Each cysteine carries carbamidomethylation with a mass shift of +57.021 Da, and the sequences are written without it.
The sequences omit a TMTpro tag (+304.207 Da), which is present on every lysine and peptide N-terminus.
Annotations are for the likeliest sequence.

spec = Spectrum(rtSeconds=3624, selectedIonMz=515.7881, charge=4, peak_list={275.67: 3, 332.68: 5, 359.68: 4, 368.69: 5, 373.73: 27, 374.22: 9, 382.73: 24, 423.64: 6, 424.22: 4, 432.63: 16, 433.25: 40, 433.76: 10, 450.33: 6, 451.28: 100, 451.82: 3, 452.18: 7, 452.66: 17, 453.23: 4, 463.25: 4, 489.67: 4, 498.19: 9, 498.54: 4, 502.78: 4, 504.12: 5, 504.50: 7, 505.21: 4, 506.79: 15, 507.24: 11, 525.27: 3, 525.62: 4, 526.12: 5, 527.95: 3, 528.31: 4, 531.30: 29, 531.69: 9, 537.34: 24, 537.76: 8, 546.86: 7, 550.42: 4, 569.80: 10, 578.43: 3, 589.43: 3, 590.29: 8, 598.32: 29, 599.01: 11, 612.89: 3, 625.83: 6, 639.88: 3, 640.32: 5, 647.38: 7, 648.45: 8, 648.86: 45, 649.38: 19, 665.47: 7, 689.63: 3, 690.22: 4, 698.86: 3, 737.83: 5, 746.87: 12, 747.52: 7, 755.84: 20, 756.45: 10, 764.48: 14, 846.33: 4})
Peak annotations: y1 +K (451.28), y8++ (569.80), y9++ +G (598.32), y10++ +T (648.86), b2 +LC (578.43), b3 +S (665.47), b4 +V (764.48), b12++ (755.84), b12-H2O++ (746.87), y1-H2O or b5++ (433.25)
Sequence: LCSVTGSTSAQNVK, probability 0.99
Chemical formula: C74[13C]14H152N20[15N]4O29S | Theoretical neutral mass: 2059.1229 Da | Precursor mass error: +0.2 ppm | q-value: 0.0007 | Precursor neutral mass: 2059.123 Da | Order not shown by the fragments: L1-C2, S7-N12

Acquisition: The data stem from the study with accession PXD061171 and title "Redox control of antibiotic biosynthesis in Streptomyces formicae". The material is from Streptomyces formicae. Conditions of this sample: material: whole-cell biomass; medium: SFM agar; time: 5 days growth. The enzyme used for digestion was trypsin. Acquisition: CID on Orbitrap Eclipse. Fragment tolerance: 0.5 m/z.